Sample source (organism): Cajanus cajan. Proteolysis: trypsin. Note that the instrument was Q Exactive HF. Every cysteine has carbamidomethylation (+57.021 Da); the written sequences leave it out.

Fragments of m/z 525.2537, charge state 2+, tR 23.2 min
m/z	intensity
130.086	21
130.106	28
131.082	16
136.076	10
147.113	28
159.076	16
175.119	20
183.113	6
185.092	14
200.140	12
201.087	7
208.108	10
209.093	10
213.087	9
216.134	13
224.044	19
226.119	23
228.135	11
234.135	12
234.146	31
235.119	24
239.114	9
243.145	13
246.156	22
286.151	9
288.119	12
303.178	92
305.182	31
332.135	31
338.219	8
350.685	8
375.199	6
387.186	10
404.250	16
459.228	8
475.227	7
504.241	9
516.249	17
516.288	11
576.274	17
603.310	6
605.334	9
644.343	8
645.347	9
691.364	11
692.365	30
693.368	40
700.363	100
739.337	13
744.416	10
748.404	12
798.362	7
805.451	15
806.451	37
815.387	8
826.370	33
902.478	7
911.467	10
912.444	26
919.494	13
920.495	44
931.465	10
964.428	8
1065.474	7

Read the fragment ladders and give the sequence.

For precursor m/z 525.2537 and charge 2+: neutral mass 1048.493 Da.

The y series goes from the C-terminus, and its starting value is water plus a proton (19.018):
y1 175.119: +156.101 = R
y2 246.156: +71.037 = A
y3 375.199: +129.043 = E
y4 504.241: +129.042 = E
y5 603.310: +99.069 = V
y6 700.363: +97.053 = P
y7 815.387: +115.024 = D
y8 912.444: +97.057 = P
Subtract the last y ion from the whole peptide (MH+): 137.06 = H

The matched peptide is HPDPVEEAR, calculated mass 1048.494 Da.

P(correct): 99%
Peak identities: [(175.119, "y1"), (235.119, "b2"), (246.156, "y2"), (332.135, "b3-H2O"), (350.685, "y6++"), (375.199, "y3"), (504.241, "y4"), (516.249, "precursor-H2O++"), (603.310, "y5"), (700.363, "y6"), (798.362, "y7-NH3"), (815.387, "y7"), (912.444, "y8")]
Apparently also in the isolation window: GTM(+15.99)TTTHSYTGDQR [z=3] - b2 159.076, y2 303.178, y4 475.227, y5 576.274, y6 739.337, y7 826.370